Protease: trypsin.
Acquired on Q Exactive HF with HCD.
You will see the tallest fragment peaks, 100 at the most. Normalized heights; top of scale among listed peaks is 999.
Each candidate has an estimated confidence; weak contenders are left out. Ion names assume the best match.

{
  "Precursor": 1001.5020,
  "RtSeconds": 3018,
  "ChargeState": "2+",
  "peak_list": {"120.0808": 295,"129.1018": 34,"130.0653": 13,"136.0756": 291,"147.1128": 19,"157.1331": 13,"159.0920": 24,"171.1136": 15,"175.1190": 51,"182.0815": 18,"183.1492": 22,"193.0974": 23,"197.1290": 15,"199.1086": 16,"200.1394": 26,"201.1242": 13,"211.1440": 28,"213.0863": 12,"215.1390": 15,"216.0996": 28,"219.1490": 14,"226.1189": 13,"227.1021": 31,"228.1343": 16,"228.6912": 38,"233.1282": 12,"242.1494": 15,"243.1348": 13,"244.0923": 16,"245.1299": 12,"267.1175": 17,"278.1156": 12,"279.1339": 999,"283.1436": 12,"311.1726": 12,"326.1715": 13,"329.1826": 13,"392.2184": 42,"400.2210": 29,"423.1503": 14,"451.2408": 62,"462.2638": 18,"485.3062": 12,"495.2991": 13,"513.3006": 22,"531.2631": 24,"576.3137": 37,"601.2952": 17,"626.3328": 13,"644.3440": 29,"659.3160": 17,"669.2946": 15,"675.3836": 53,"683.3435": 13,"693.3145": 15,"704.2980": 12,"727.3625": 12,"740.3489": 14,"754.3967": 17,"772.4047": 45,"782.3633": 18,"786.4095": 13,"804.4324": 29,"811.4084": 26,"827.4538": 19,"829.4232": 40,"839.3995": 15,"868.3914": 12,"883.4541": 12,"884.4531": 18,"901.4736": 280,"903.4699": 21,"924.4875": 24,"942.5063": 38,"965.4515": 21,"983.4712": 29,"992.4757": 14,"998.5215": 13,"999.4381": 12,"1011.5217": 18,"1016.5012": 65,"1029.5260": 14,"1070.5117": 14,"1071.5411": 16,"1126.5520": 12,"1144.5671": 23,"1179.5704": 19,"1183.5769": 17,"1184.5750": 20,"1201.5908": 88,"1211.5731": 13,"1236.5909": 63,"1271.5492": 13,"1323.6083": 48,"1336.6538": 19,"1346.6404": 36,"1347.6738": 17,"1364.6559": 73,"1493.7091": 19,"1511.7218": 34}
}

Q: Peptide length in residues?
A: It has 19 residues.

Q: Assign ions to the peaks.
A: 120.0808 [immonium F], 136.0756 [immonium Y], 171.1136 [b_2], 182.0815 [y_1], 183.1492 [int LP-CO], 211.1440 [int LP], 216.0996 [int GAS], 242.1494 [b_3], 244.0923 [int ADG], 279.1339 [y_2], 311.1726 [b_4-H2O], 329.1826 [b_4], 392.2184 [y_3], 400.2210 [b_5], 485.3062 [a_6], 513.3006 [b_6], 1011.5217 [b_11-H2O], 1126.5520 [b_12-H2O], 1144.5671 [b_12], 1183.5769 [b_13-H2O], 1184.5750 [b_13-H2O isotope], 1201.5908 [b_13], 1336.6538 [a_14], 1346.6404 [b_14-H2O], 1364.6559 [b_14], 1493.7091 [b_15-H2O], 1511.7218 [b_15]

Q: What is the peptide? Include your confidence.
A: LGASALM[Oxidation]QGLADGYFVLPY, probability 90% or LGASALM[Oxidation]QLGADGYFVLPY, probability 5%
The order of two neighbouring residues is in doubt.

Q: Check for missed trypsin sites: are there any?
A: No missed sites.

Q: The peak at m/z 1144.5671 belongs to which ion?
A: m/z 1144.5671 represents b_12, namely the first 12 residues (LGASALMQGLAD), charge 1+.

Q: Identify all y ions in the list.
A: y1, y2 and y3.

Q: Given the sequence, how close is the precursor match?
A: The expected m/z is 1001.5032, making the error -1.2 ppm.